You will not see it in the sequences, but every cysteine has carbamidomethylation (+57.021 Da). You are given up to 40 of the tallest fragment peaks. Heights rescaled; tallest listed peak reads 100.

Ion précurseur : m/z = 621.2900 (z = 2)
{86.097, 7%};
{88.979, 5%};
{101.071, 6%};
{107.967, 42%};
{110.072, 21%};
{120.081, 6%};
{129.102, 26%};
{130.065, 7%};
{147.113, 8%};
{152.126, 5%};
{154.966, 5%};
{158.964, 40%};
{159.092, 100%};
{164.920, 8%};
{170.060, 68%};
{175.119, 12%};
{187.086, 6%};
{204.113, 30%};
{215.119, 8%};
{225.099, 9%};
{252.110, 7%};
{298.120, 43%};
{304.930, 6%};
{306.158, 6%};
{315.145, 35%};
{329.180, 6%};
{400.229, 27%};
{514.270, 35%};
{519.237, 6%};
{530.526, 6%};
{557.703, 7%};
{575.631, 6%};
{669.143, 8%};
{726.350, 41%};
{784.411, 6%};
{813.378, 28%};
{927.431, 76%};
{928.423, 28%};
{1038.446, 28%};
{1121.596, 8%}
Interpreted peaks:
m/z 101.071: immonium Q
m/z 159.092: immonium W
m/z 175.119: y1
m/z 298.120: b2-NH3
m/z 315.145: b2
m/z 400.229: y3
m/z 514.270: y4
m/z 519.237: y9-H2O++
m/z 726.350: y6
m/z 813.378: y7
m/z 927.431: y8
m/z 1038.446: y9-NH3
Match: WQNSPDNPQR
Assignment confidence: 90%
Modifications: none; Molecular formula: C52H76N18O18; Calculated monoisotopic mass: 1240.5585 Da; Precursor mass error: +5.6 ppm; Share of listed intensity explained: 52%; Cleavages seen: 6 of 9; Source protein: Tripartite motif-containing protein 10 (TRIM10, Q9UDY6); Organism: Homo sapiens; Measured neutral mass: 1240.565 Da

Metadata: Organism of origin: Homo sapiens. Sample conditions: material: cord blood-derived erythroid cells; method: label-free, Q Exactive. Enzyme: trypsin. Tandem mass spectra were obtained by HCD.